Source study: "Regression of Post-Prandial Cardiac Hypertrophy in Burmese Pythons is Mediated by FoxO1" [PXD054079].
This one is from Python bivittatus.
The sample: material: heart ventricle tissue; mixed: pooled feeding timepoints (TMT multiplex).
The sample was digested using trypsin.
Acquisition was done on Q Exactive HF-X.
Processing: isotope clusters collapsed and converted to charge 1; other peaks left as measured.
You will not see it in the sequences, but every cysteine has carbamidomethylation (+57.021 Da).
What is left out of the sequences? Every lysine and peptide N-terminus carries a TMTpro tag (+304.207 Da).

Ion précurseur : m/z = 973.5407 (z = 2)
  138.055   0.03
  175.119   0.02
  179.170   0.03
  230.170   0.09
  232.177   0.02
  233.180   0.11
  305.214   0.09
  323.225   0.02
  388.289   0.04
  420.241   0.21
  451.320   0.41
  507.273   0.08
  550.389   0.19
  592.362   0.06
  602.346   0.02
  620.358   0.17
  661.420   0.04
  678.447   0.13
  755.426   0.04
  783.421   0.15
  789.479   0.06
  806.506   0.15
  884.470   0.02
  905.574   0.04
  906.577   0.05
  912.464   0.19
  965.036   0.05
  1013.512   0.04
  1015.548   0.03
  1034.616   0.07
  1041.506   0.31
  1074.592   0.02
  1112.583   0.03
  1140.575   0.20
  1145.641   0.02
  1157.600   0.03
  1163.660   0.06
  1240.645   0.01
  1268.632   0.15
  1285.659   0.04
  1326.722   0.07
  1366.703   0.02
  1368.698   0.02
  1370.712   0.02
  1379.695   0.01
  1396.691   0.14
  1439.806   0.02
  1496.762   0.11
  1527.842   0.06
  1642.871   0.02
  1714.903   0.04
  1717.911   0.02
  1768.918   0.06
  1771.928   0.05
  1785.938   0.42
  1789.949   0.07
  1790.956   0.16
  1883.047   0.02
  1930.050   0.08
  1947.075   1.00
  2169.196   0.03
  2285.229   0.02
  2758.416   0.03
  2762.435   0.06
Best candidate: DSLYEEVQQVK
Posterior probability: 0.99
Could also be: none
Modifications: only the fixed ones
Formula: C74[13C]14H142N16[15N]4O28
Precursor error: +0.8 ppm
Matched intensity: 53%
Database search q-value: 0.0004
Protein: Nestin (NES, A0A9F2R6X5)
Protein positions: 87-97
Species: Python bivittatus
Marked peaks: 451.320 y1, 550.389 y2, 678.447 y3, 806.506 y4, 905.574 y5, 1034.616 y6, 1163.660 y7, 1326.722 y8, 1439.806 y9, 420.241 b1, 507.273 b2, 620.358 b3, 783.421 b4, 912.464 b5, 1041.506 b6, 1140.575 b7, 1268.632 b8, 1396.691 b9, 661.420 y3-NH3, 789.479 y4-NH3, 1145.641 y7-H2O, 602.346 b3-H2O, 592.362 a3, 755.426 a4, 884.470 a5, 1013.512 a6, 1112.583 a7, 1240.645 a8, 1368.698 a9, 305.214 whole tag, 906.577 y5 M+1